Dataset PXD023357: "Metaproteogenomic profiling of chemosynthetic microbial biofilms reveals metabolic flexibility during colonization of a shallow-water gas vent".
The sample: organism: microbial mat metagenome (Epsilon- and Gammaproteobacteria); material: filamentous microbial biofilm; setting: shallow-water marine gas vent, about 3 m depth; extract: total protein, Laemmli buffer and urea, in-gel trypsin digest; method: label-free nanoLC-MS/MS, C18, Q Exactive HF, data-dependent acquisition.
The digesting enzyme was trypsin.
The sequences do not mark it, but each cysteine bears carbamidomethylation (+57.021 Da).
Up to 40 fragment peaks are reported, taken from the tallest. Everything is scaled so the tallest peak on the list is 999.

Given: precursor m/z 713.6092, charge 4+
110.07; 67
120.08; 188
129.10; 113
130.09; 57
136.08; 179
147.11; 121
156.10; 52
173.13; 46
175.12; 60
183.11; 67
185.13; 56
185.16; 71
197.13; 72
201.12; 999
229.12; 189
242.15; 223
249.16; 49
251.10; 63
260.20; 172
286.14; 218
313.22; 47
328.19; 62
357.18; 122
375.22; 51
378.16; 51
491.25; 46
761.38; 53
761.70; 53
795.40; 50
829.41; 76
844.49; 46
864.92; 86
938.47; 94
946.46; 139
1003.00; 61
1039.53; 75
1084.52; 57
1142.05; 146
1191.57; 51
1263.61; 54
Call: DIGALVDYIYAHSGISHTSTFLDDLK
Match confidence: high, 99%
Modifications: none; Elemental formula: C129H195N31O42; Calculated mass: 2850.4076 Da; Backbone bonds with an ion: 16 of 25; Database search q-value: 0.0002
Interpreted peaks: a2 201.12; int IGA 242.15; b3 286.14; b2 229.12; imm F 120.08; imm Y 136.08; y2 260.20; y20 2+ 1142.05; y17 2+ 946.46; b4 357.18; y1 147.11; y1-H2O 129.10; y8 938.47; y16 2+ 864.92; y15 2+ 829.41; y9 1039.53; imm H 110.07; int LVD 328.19; y18 2+ 1003.00; y19 2+ 1084.52; y1-NH3 130.09; int AL 185.13; y11 1263.61; y20 3+ 761.70; y3 375.22; y21 2+ 1191.57; int VDY 378.16; int LVDY 491.25